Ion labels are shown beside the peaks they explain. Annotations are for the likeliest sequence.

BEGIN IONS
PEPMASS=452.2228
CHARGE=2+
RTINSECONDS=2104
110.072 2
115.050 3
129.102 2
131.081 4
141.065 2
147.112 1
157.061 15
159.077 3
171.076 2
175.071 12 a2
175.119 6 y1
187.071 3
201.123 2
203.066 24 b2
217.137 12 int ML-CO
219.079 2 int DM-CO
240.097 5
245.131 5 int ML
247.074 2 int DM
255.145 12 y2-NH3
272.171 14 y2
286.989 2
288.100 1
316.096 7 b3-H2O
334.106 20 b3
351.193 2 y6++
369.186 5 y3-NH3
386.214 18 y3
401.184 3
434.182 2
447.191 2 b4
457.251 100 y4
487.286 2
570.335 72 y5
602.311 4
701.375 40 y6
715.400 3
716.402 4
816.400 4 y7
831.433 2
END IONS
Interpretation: SDMLANPR
How sure: 99%
Formula: C36H62N12O13S
Order not shown by the fragments: none

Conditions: The sample material stems from Homo sapiens. Fragmentation mode: HCD.